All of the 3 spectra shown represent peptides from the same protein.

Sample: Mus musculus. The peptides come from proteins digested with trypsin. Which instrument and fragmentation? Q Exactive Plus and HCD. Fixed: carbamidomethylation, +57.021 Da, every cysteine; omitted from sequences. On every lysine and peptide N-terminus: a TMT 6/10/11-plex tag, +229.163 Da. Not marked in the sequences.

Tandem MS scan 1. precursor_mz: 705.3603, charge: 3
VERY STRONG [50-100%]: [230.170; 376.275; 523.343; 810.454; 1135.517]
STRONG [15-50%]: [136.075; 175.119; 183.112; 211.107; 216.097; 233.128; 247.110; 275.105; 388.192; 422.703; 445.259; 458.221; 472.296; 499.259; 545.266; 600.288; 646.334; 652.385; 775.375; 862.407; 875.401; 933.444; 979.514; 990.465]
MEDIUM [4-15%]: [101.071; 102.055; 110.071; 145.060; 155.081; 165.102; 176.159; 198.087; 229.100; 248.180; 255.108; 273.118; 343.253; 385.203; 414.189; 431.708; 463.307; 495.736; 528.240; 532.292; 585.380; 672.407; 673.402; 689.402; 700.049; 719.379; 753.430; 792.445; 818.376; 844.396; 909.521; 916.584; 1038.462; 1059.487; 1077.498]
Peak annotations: 376.275 is y1 | 523.343 is y2 | 652.385 is y3 | 753.430 is y4 | 810.454 is y5 | 909.521 is y6 | 445.259 is b2 | 532.292 is b3 | 646.334 is b4 | 775.375 is b5 | 862.407 is b6 | 933.444 is b7 | 990.465 is b8 | 1077.498 is b9 | 792.445 is y5-18 | 844.396 is b6-18 | 1059.487 is b9-18 | 198.087 is int(SAG-18) | 216.097 is int(SAG) | 255.108 is int(GSQ-18) | 273.118 is int(GSQ) | 101.071 is immonium Q | 102.055 is immonium E | 230.170 is cleaved tag
Peptide candidates:
* SQSNESAGSQVGTEFK (almost certain, 99%)

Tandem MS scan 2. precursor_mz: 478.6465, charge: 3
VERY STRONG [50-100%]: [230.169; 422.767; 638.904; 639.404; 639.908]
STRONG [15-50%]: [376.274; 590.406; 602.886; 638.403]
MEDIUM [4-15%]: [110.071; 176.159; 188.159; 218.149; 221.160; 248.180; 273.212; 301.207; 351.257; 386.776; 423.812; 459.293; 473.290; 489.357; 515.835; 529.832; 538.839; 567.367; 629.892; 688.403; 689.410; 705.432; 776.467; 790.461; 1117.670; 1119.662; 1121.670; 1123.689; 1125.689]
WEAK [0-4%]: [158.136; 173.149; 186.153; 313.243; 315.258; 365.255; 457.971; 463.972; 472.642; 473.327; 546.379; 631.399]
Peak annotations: 376.274 is y1 | 489.357 is y2 | 590.406 is y3 | 705.432 is y4 | 776.467 is y5 | 567.367 is y6(2+) | 301.207 is b1 | 365.255 is b3(2+) | 422.767 is b4(2+) | 473.290 is b5(2+) | 529.832 is b6(2+) | 688.403 is y4-17 | 273.212 is a1 | 472.642 is prec-18(3+) | 230.169 is cleaved tag
Peptide candidates:
* AKADTLK (almost certain, 99%)

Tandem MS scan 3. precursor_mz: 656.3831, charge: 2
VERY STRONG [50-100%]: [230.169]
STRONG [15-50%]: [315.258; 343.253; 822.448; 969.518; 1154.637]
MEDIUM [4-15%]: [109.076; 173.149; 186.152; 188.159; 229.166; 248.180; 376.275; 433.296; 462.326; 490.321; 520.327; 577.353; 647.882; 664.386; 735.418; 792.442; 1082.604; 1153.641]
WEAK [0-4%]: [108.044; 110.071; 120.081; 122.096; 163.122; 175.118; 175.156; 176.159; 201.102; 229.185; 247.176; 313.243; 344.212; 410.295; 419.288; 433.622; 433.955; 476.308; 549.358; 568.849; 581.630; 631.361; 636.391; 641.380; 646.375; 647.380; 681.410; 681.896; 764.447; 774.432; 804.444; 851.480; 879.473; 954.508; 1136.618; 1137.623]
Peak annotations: 376.275 is y1 | 433.296 is y2 | 520.327 is y3 | 735.418 is y5 | 822.448 is y6 | 969.518 is y7 | 343.253 is b1 | 490.321 is b2 | 577.353 is b3 | 664.386 is b4 | 792.442 is b5 | 879.473 is b6 | 631.361 is y4-17 | 804.444 is y6-18 | 646.375 is b4-18 | 774.432 is b5-18 | 315.258 is a1 | 462.326 is a2 | 549.358 is a3 | 636.391 is a4 | 764.447 is a5 | 851.480 is a6 | 647.380 is prec-18(2+) | 120.081 is immonium F | 230.169 is cleaved tag | 647.882 is prec-18(2+) M+1
Peptide candidates:
* LFSSQSGK (almost certain, 99%)

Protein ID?
E3 SUMO-protein ligase RanBP2 (Ranbp2, Q9ERU9).